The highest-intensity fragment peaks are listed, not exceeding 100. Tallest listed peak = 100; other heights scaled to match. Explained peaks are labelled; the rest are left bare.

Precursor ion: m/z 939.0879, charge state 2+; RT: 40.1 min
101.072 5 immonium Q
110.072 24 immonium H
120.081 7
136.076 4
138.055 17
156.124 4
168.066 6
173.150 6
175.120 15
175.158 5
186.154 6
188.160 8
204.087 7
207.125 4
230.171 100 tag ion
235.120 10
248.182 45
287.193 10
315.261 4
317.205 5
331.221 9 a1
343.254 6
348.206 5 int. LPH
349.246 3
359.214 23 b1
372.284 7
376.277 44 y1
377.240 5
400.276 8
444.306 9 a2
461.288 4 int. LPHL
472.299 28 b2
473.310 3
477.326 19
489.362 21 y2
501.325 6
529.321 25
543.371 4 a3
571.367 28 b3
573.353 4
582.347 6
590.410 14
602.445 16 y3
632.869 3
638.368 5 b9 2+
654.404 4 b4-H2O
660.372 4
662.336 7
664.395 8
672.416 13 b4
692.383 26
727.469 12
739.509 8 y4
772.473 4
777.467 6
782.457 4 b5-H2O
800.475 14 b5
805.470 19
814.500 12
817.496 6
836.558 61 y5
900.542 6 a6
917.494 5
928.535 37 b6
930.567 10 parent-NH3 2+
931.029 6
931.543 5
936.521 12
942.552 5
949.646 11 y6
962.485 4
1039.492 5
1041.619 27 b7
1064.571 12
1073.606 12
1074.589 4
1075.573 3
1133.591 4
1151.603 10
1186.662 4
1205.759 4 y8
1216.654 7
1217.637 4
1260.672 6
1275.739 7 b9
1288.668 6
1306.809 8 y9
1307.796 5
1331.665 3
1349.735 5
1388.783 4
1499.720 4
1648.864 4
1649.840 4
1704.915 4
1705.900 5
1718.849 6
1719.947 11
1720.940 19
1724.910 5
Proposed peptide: [+229.1629]-ELVTQQLPHLLK[+229.1629], secure
Elemental formula: C81[13C]8H151N19[15N]2O22; Calculated monoisotopic mass: 1876.1552 Da; Mass error: +3.2 ppm; Share of listed intensity explained: 49%; Bonds covered: 11 of 11; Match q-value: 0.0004; Protein match: Protein S100-A13 (S100A13, Q99584); Taxon: Homo sapiens; Measured neutral mass: 1876.161 Da; Stretches of unproven order: none

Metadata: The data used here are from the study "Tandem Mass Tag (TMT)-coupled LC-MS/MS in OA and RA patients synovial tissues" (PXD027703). The sample is from Homo sapiens. Sample details: run type: fraction series; material: synovial tissue; mixed groups: rheumatoid arthritis pools and osteoarthritis pools; extract: high pH reversed-phase peptide fraction. Proteolytic enzyme: trypsin. The measurements used Q Exactive as the mass spectrometer and HCD for fragmentation.